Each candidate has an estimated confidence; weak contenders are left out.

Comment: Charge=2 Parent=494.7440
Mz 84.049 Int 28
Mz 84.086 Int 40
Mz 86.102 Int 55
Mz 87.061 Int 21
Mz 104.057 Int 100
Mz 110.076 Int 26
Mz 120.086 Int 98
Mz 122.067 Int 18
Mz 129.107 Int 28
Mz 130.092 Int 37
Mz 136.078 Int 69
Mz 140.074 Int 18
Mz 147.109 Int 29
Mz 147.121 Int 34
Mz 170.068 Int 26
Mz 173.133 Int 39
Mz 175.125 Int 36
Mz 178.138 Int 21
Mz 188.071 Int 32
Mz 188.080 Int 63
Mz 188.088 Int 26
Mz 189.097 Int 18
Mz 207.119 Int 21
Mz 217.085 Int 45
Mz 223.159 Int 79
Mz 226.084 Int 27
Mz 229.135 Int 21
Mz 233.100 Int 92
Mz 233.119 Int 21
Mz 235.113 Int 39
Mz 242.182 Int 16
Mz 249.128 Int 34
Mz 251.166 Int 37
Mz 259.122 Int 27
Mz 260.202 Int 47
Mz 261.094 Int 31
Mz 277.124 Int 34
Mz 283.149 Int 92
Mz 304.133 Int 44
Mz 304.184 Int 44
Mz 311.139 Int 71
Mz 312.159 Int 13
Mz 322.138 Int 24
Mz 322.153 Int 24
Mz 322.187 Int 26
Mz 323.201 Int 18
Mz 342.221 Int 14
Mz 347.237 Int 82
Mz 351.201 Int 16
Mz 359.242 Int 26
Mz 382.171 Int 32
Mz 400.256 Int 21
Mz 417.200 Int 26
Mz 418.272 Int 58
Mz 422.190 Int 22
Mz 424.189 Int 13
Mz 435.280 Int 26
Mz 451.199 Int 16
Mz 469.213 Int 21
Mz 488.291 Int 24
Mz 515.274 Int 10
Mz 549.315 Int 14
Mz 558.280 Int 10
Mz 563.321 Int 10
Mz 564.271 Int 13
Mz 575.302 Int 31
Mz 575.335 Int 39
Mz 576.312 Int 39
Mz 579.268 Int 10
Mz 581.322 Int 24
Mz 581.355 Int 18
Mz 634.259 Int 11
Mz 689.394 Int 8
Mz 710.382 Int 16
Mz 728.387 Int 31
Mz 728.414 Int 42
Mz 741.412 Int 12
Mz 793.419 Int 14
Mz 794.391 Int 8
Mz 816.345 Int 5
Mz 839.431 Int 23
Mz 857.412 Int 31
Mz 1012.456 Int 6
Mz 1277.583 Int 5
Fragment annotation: immonium Y 136.078, y_1 147.109, a_2 233.100, y_2-H2O 242.182, y_2 260.202, b_2 261.094, internal-YAS-H2O 304.133, internal-YAS 322.138, y_3 347.237, internal-FYA 382.171, y_4-H2O 400.256, y_4 418.272, internal-FYAS 469.213, y_5-H2O 563.321, y_5 581.322, y_6-H2O 710.382, y_6 728.387, y_7-H2O 839.431, y_7 857.412
Proposed peptides:
- MEFYASLK, probability 99%
Formula: C46H69N9O13S
Share of listed intensity explained: 27%
Protein: Beta-ketoacyl-[acyl-carrier-protein] synthase III (fabH, O24994)
Location: 1-8
Organism: Helicobacter pylori
Observed mass: 987.473 Da
Order taken from the database: none

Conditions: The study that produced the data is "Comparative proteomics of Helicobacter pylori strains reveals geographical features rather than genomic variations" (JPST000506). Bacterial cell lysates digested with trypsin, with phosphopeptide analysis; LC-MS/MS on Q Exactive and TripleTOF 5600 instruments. Conditions of this sample: organism: Helicobacter pylori. Protein digestion was performed with trypsin.